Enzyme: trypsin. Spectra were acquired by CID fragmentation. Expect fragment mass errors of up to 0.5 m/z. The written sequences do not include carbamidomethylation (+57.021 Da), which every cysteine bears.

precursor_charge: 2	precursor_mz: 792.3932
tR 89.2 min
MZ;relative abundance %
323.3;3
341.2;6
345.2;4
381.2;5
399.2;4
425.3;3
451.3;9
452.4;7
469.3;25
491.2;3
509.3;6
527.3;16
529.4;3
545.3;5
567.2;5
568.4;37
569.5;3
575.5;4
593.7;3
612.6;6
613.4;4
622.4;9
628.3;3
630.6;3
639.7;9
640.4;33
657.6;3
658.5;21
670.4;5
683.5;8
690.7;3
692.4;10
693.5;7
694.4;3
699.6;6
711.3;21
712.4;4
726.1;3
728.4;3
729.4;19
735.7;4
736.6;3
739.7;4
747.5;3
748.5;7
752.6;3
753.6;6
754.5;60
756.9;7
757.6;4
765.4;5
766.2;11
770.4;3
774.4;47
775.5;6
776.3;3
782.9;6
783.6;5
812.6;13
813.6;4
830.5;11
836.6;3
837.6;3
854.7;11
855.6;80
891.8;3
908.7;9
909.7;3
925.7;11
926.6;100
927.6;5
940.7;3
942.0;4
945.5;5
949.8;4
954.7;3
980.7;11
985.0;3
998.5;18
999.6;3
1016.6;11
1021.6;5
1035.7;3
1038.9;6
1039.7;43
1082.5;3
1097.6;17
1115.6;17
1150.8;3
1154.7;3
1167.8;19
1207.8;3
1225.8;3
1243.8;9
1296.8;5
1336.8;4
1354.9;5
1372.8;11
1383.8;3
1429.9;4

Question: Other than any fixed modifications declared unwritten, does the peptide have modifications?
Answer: Yes, list a heavy SILAC label on K14.

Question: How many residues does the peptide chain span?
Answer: Residue count: 14.

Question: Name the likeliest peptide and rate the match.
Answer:
#1 EASEQLATWVQEGK(+8.01)	very strong

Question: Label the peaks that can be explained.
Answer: 926.6 y8 | 855.6 y7 | 754.5 y6 | 1039.7 y9 | 568.4 y5 | 640.4 b6-H2O | 469.3 y4 | 658.5 b6 | 711.3 b7-H2O | 1167.8 y10 | 729.4 b7 | 998.5 b9-H2O | 1115.6 b10 | 1097.6 b10-H2O | 527.3 b5-H2O | 812.6 b8-H2O | 1372.8 b12 | 1016.6 b9 | 830.5 b8 | 692.4 y12++ | 451.3 y4-H2O | 1243.8 b11 | 683.5 y12-H2O++ | 341.2 y3 | 1021.6 y9-H2O | 545.3 b5 | 927.6 y8 iso1 | 1296.8 y11 | 399.2 b4-H2O | 1429.9 b13 | 569.5 y5 iso1 | 323.3 y3-H2O | 1383.8 y12

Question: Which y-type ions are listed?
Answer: y3, y4, y5, y6, y7, y8, y9, y10, y11 and y12.

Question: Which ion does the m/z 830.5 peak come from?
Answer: m/z 830.5 is assigned as b8, that is, the first 8 residues (EASEQLAT), charge 1+.